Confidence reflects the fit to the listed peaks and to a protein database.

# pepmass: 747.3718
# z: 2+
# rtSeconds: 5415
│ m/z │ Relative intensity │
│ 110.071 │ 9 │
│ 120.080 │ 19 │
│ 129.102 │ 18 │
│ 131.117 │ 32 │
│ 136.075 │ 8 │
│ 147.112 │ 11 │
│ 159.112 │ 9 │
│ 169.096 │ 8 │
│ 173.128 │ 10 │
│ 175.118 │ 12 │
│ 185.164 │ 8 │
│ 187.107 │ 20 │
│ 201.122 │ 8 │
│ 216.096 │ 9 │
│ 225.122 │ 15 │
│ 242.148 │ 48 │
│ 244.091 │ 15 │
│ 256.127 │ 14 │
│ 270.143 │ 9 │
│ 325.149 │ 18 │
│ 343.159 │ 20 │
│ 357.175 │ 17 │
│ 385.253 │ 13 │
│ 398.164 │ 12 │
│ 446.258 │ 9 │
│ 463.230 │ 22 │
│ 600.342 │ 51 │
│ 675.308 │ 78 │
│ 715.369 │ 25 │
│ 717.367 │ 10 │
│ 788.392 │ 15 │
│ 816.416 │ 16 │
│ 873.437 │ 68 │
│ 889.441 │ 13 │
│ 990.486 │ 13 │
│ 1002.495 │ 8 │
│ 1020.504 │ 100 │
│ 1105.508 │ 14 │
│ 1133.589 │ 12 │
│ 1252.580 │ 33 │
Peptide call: IQFDTTLPDGQMK
Chance of being right: 0.99
Elemental formula: C65H104N16O22S
Calculated monoisotopic mass: 1492.7232 Da
Mass error: +3.9 ppm
Explained intensity: 37%
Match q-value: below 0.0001
Organism: Sparus aurata
Residues the ladder does not order: I1-Q2, P8-D9, G10-M12
Fragment ions: 120.080 is Imm-F, 129.102 is y1-H2O, 147.112 is y1, 225.122 is b2-NH3, 242.148 is b2, 398.164 is int. PDGQ, 463.230 is y4, 675.308 is y6, 788.392 is y7, 889.441 is y8, 990.486 is y9, 1105.508 is y10, 1252.580 is y11

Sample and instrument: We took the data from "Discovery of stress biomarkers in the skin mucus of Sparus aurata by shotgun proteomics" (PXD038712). The sample material stems from Sparus aurata. Experimental condition: material: skin mucus; treatment: hypoxia. Proteins were proteolysed with trypsin. Instrument | Q Exactive.